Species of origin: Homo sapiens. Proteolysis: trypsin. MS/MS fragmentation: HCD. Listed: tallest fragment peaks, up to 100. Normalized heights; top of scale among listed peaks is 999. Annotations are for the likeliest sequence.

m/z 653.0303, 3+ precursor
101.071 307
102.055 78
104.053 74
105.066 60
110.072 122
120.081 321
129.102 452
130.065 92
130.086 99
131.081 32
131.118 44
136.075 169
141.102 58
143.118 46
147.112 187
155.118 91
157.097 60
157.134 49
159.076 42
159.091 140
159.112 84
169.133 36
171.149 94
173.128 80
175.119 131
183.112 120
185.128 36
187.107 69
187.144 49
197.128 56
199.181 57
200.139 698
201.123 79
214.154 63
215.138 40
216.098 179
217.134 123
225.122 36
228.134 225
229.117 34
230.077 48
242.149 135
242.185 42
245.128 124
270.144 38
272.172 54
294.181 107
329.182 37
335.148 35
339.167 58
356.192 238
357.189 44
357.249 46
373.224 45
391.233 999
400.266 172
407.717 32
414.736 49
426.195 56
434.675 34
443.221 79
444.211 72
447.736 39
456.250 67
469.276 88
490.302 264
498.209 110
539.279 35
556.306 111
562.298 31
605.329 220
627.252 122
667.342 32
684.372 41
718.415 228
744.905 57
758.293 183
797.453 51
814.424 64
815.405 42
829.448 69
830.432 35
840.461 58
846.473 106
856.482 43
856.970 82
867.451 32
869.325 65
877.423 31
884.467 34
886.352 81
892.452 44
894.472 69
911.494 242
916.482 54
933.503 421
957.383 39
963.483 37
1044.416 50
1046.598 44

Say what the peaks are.
101.071 (immonium Q); 102.055 (immonium E); 120.081 (immonium F); 129.102 (y1-H2O); 130.086 (y1-NH3); 147.112 (y1); 157.134 (internal-AL-CO); 169.133 (internal-VP-CO); 173.128 (internal-LS-CO); 183.112 (internal-LS-H2O); 185.128 (internal-AL); 197.128 (internal-VP); 200.139 (a2); 201.123 (internal-LS); 214.154 (internal-LQ-CO); 216.098 (internal-SQ); 217.134 (internal-PF-CO); 228.134 (b2); 229.117 (internal-LD); 242.149 (internal-LQ); 242.185 (internal-IK); 245.128 (internal-PF); 294.181 (y2); 329.182 (internal-LSQ); 339.167 (b3-NH3); 356.192 (b3); 373.224 (y3-H2O); 391.233 (y3); 414.736 (y7-H2O^2); 443.221 (internal-KENA); 444.211 (internal-SQLD); 447.736 (b8-NH3^2); 456.250 (b8^2); 469.276 (b4); 490.302 (y4); 556.306 (b10^2); 605.329 (y5); 718.415 (y6); 744.905 (y13^2); 829.448 (y7-NH3); 840.461 (b7); 846.473 (y7); 856.970 (y15-NH3^2); 894.472 (b8-NH3); 911.494 (b8); 916.482 (y8-NH3); 933.503 (y8)

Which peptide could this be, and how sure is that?
NLQIKENALSQLDVPFK (confidence 99%)